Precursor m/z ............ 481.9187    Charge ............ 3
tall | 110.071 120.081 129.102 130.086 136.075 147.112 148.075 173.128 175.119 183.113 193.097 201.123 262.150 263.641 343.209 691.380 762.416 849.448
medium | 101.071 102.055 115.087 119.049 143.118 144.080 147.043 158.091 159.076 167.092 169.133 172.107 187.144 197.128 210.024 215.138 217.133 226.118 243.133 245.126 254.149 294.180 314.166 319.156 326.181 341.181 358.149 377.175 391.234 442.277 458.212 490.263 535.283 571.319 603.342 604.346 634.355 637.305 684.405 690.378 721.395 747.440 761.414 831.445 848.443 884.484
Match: (+57.02)-YGGPQHIVGSPFK
ID confidence: 0.60
Alternatives: YGGPQH(+57.02)IVGSPFK [0.10]
Measured neutral mass: 1442.734 Da
What each peak is (first sequence):
immonium Q 101.071
immonium H 110.071
immonium F 120.081
y1-H2O 129.102
y1-NH3 130.086
immonium Y 136.075
y1 147.112
a1 193.097
y2 294.180
int VGSP 341.181
y3 391.234
y5 535.283
y6 634.355
y7 747.440
y8 884.484

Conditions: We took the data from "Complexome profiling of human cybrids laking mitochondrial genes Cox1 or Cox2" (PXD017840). Species: Homo sapiens. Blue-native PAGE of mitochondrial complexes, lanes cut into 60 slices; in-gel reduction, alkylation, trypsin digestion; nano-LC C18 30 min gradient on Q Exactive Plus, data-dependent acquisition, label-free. Sample details: run type: fraction series; strain: 143B osteosarcoma-derived cybrid; genotype: lacking mitochondrial MT-CO1 (Cox1); extract: blue-native gel slice, in-gel tryptic digest; fraction: 30. Peptides were produced with trypsin as the protease. The spectra were recorded with HCD fragmentation.